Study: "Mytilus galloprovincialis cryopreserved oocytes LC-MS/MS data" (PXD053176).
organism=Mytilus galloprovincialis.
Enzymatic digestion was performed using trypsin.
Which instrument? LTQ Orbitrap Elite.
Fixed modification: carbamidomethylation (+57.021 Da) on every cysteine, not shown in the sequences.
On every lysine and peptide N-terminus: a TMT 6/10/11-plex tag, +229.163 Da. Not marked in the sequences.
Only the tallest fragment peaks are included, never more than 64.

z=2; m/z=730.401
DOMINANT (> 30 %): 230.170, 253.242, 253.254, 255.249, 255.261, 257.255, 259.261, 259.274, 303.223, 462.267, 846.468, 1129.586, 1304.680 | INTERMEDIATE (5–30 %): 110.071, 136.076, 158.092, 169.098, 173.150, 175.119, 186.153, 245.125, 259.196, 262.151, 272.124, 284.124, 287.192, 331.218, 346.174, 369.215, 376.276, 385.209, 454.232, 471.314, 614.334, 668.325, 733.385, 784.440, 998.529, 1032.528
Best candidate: TPADLGVDVTSR
Match confidence: 0.99
Other contenders: none
PTMs: only the fixed ones; Calculated mass: 1458.7881 Da; Bonds covered: 8 of 11; Residues whose order the peaks leave open: A3-D4, V7-D8, V9-T10
Assigned peaks:
158.092  y1-NH3
175.119  y1
230.170  intact tag
245.125  y2-NH3
262.151  y2
272.124  int. GVD
284.124  int. PAD
303.223  a1
331.218  b1
346.174  y3-NH3
385.209  int. DLGV
454.232  int. PADLG
462.267  y4
471.314  a3
614.334  b4
733.385  y7
784.440  b6
846.468  y8
998.529  b8
1032.528  y10
1129.586  y11